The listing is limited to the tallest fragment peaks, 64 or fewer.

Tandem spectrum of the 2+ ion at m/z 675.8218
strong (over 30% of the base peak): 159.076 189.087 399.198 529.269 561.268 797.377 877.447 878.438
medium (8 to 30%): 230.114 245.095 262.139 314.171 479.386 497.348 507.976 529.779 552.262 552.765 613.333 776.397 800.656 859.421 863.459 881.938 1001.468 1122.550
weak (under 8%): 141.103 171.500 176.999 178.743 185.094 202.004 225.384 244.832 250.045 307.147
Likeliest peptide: TGAPM(ox)TYTIHDK (confidence 0.99)
Mods: oxidation on M5
Chemical formula: C58H91N15O20S
Intensity explained: 50%
Backbone bonds with an ion: 7 of 11
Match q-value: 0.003
Peak annotations: 262.139: y2, 399.198: y3, 613.333: y5, 776.397: y6, 877.447: y7, 561.268: y9^2+, 159.076: b2, 230.114: b3, 859.421: y7-H2O, 529.269: y9-CH4SO^2+, 552.262: y9-H2O^2+, 245.095: int PM(ox)

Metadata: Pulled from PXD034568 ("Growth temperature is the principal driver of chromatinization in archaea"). Sample conditions: organism: Methanomassiliicoccus luminyensis; strain: DSM 25720; material: cells; extract: whole cell extract; time: 10 days growth. Peptides were produced with trypsin as the protease. Spectra were recorded on Q Exactive using HCD fragmentation.